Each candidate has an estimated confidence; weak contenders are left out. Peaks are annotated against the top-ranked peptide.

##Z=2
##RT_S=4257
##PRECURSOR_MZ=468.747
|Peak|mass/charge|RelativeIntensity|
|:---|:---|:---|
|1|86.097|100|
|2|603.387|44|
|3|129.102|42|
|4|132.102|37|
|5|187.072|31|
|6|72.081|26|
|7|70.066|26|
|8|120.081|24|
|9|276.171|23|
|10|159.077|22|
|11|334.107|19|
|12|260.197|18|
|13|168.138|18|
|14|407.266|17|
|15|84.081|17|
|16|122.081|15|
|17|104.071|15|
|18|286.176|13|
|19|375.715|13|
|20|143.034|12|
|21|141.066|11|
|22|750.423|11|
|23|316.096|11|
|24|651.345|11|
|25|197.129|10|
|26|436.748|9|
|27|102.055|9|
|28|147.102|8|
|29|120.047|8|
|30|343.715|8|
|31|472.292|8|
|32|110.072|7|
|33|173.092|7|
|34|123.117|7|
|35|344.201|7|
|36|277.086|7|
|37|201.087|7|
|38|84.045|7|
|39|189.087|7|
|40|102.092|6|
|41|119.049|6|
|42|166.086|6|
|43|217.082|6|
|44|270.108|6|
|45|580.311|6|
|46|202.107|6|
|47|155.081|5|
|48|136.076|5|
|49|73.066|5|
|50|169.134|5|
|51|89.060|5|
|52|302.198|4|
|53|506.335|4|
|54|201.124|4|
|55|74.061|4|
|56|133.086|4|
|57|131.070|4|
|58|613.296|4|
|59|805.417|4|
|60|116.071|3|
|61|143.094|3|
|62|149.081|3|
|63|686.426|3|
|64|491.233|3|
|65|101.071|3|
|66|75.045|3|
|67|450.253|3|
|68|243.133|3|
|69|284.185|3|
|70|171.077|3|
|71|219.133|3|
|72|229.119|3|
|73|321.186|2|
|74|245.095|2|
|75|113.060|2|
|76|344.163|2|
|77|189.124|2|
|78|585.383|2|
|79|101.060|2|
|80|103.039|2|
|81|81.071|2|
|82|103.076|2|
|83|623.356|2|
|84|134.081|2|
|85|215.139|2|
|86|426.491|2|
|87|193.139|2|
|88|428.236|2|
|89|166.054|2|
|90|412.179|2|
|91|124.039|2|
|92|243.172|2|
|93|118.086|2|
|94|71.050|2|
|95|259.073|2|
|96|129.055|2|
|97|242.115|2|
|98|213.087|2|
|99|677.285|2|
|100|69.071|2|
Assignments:
- y1+, 132.102
- y2+, 260.197
- y3+, 407.266
- y4+, 506.335
- y5+, 603.387
- y5++, 302.198
- y6+, 750.423
- y6++, 375.715
- b2+, 187.072
- b3+, 334.107
- y2-NH3+, 243.172
- y6-CH4SO+, 686.426
- y6-CH4SO++, 343.715
- b3-CH4SO+, 270.108
- b3-H2O+, 316.096
- b6-CH4SO+, 613.296
- a2+, 159.077
- p-CH4SO++, 436.748
- internal-PV-CO, 169.134
- internal-PV, 197.129
- internal-M[+15.9949]P, 245.095
- internal-EM[+15.9949]-H2O, 259.073
- internal-FK, 276.171
- internal-EM[+15.9949], 277.086
- internal-M[+15.9949]PV, 344.163
- internal-PVFK, 472.292
- internal-M[+15.9949]PVF, 491.233
- imm P, 70.066
- imm V, 72.081
- imm E-H2O, 84.045
- imm K-NH3, 84.081
- imm L/I, 86.097
- imm E, 102.055
- imm F, 120.081
Hits:
* GEM[+15.9949]PVFKL [very strong, 99%]
PTMs: oxidation on M3; Chemical formula: C43H69N9O12S; Calculated monoisotopic mass: 935.4786 Da; Explained intensity: 60%; Bonds covered: 6 of 7; Observed mass: 935.479 Da; Residues whose order the peaks leave open: G1-E2

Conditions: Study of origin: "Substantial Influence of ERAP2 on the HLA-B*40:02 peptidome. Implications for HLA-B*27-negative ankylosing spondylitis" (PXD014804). Organism of origin: Homo sapiens. Sample details: strain: HMy2.C1R transfected with HLA-B*40:02; material: B lymphoblastoid cells; extract: HLA class I-bound peptides (W6/32 immunoaffinity, acid elution). The peptides were analyzed without enzymatic digestion. Instrument: Q Exactive, HCD.